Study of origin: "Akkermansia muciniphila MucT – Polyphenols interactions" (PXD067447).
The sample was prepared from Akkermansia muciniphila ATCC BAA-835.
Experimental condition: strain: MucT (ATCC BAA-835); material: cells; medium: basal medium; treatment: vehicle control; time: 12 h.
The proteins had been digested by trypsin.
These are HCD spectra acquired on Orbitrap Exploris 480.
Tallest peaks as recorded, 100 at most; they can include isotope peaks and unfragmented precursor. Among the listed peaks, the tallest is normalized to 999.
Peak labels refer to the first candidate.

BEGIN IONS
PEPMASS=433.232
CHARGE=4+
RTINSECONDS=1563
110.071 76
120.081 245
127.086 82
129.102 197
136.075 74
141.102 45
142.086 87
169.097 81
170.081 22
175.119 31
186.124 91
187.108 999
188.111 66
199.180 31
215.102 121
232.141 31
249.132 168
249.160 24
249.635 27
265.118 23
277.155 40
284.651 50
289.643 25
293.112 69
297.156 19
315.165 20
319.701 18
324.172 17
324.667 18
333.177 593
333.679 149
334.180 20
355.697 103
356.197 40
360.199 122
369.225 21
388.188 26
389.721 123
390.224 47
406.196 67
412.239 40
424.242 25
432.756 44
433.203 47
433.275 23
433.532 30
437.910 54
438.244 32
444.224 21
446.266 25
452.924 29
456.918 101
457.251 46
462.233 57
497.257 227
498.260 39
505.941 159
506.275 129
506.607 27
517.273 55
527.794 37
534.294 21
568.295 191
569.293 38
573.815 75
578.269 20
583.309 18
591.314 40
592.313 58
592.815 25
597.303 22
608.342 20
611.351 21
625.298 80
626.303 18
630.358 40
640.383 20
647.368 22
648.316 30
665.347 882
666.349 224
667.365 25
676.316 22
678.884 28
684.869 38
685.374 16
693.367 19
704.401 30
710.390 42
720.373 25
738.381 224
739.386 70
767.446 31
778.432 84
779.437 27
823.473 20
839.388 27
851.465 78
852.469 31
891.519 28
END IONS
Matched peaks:
m/z 175.12: y1
m/z 232.14: y2
m/z 360.20: y3
m/z 497.26: y4
m/z 249.13: y4(2+)
m/z 568.30: y5
m/z 284.65: y5(2+)
m/z 665.35: y6
m/z 333.18: y6(2+)
m/z 778.43: y7
m/z 389.72: y7(2+)
m/z 891.52: y8
m/z 446.27: y8(2+)
m/z 527.79: y9(2+)
m/z 592.31: y10(2+)
m/z 437.91: y11(3+)
m/z 684.87: y12(2+)
m/z 456.92: y12(3+)
m/z 505.94: y13(3+)
m/z 215.10: b2
m/z 839.39: b7
m/z 648.32: y6-NH3
m/z 324.67: y6-NH3(2+)
m/z 583.31: y10-H2O(2+)
m/z 187.11: a2
m/z 141.10: int PA-CO
m/z 169.10: int PA
m/z 186.12: int GK
m/z 249.16: int YL-CO
m/z 265.12: int EY-CO
m/z 277.16: int YL
m/z 293.11: int EY
m/z 297.16: int GKE-H2O
m/z 315.17: int GKE
m/z 388.19: int EYL-H2O
m/z 406.20: int EYL
m/z 462.23: int FGKE
m/z 534.29: int KEYL
m/z 110.07: immonium H
m/z 120.08: immonium F
m/z 136.08: immonium Y
m/z 188.11: a2 isotope
m/z 249.64: y4(2+) isotope
m/z 333.68: y6(2+) isotope
m/z 334.18: y6(2+) 2nd isotope
m/z 390.22: y7(2+) isotope
m/z 438.24: y11(3+) isotope
m/z 457.25: y12(3+) isotope
m/z 498.26: y4 isotope
m/z 506.28: y13(3+) isotope
m/z 506.61: y13(3+) 2nd isotope
m/z 569.29: y5 isotope
m/z 592.82: y10(2+) isotope
m/z 666.35: y6 isotope
m/z 685.37: y12(2+) isotope
m/z 779.44: y7 isotope
Peptide candidates:
1) DVFGKEYLLPAHQGR (confident, 99%)
Modified residues: none; Elemental formula: C79H120N22O22; Theoretical neutral mass: 1728.8948 Da; Share of listed intensity explained: 76%; Bonds covered: 13 of 14; Protein: Tryptophanase (Amuc_1995, B2UP35); Residues: 100-114; Measured neutral mass: 1728.899 Da